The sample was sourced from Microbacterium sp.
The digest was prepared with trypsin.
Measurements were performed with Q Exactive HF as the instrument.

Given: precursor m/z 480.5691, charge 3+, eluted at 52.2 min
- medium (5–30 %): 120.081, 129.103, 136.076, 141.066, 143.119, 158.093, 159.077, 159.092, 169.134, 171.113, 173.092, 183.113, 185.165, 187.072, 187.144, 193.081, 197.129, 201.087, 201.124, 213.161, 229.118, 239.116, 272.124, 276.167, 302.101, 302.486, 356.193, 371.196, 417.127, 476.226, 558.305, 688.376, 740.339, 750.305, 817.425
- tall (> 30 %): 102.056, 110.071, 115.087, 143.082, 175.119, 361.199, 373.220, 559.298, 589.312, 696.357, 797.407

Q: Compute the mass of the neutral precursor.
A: (m/z − 1.00728) × 3 = 1438.685 Da.

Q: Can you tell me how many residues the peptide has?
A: Residue count: 12.

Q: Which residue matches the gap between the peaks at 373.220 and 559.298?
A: A gap of 186.078 fits tryptophan (W), residue mass 186.079.

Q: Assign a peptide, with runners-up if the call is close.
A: IGEDDLTHWPTR (prob. 0.99)

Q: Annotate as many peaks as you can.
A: 175.119 is y1, 373.220 is y3, 559.298 is y4, 110.071 is immonium H, 102.056 is immonium E, 797.407 is y6, 696.357 is y5, 171.113 is b2, 159.092 is immonium W, 143.119 is a2, 276.167 is y2, 302.101 is int. GED, 417.127 is int. GEDD, 158.093 is y1-NH3, 356.193 is y3-NH3
Probably mixed in: AAEVLDWR (2+), giving 143.082 is b2, 272.124 is b3, 361.199 is y2, 371.196 is b4, 476.226 is y3, 589.312 is y4, 688.376 is y5, 817.425 is y6